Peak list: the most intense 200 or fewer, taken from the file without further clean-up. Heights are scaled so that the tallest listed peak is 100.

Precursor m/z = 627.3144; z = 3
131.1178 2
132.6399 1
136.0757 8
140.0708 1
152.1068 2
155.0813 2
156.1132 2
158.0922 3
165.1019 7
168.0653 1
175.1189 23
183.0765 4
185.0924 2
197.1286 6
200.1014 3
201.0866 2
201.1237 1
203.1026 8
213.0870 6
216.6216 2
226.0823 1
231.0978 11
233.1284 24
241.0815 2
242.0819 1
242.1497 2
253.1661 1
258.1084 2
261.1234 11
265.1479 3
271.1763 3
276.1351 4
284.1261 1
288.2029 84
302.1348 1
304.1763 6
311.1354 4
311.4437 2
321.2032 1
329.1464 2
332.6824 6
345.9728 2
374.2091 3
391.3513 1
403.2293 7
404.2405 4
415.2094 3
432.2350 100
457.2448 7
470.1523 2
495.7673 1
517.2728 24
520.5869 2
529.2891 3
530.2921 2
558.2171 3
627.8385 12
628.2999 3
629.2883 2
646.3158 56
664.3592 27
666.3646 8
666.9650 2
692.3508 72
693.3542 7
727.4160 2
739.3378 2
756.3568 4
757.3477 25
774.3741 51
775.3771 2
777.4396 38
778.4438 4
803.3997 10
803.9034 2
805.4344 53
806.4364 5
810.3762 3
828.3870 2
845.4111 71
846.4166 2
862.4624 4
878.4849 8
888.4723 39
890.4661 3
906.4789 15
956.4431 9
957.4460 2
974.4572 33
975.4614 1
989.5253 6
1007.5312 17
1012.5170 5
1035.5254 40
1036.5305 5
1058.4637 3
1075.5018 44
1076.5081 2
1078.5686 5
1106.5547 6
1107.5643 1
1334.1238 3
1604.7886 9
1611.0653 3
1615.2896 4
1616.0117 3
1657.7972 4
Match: RFQPYLTEAQENDLR
ID confidence: secure
Next best: none close
Mods: none
Theoretical neutral mass: 1878.9224 Da
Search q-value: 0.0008
Source protein: Fructose-bisphosphate aldolase (P53442)
Measured neutral mass: 1878.921 Da
Peptide ends: one end was not made by the enzyme
Order not fixed by the main ion series: R1-F2
Peak assignments: 175.1189 -> y1, 288.2029 -> y2, 403.2293 -> y3, 517.2728 -> y4, 646.3158 -> y5, 774.3741 -> y6, 845.4111 -> y7, 974.4572 -> y8, 1075.5018 -> y9, 304.1763 -> b2, 432.2350 -> b3, 216.6216 -> b3++, 529.2891 -> b4, 265.1479 -> b4++, 692.3508 -> b5, 805.4344 -> b6, 906.4789 -> b7, 1035.5254 -> b8, 1106.5547 -> b9, 158.0922 -> y1-NH3, 271.1763 -> y2-NH3, 629.2883 -> y5-NH3, 756.3568 -> y6-H2O, 757.3477 -> y6-NH3, 828.3870 -> y7-NH3, 956.4431 -> y8-H2O, 415.2094 -> b3-NH3, 888.4723 -> b7-H2O, 404.2405 -> a3, 664.3592 -> a5, 777.4396 -> a6, 878.4849 -> a7, 1007.5312 -> a8, 1078.5686 -> a9, 183.0765 -> internal EA-H2O, 200.1014 -> internal AQ, 201.0866 -> internal EA, 203.1026 -> internal TE-CO, 213.0870 -> internal TE-H2O, 231.0978 -> internal TE, 233.1284 -> internal PY-CO, 258.1084 -> internal QE, 261.1234 -> internal PY, 276.1351 -> internal FQ, 284.1261 -> internal TEA-H2O, 302.1348 -> internal TEA, 311.1354 -> internal EAQ-H2O, 329.1464 -> internal EAQ, 374.2091 -> internal PYL, 136.0757 -> immonium Y, 530.2921 -> b4 iso1, 693.3542 -> b5 iso1, 775.3771 -> y6 iso1, 778.4438 -> a6 iso1, 806.4364 -> b6 iso1, 846.4166 -> y7 iso1, 957.4460 -> y8-H2O iso1, 975.4614 -> y8 iso1, 1036.5305 -> b8 iso1, 1076.5081 -> y9 iso1, 1107.5643 -> b9 iso1

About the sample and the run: Taxonomy: Schistosoma mansoni. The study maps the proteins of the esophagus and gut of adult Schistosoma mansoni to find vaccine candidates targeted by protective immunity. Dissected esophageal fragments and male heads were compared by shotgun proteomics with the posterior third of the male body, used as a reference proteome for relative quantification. Conditions of this sample: material: esophageal fragment; time: adult, 45 days after mouse infection. Peptides were produced with trypsin as the protease.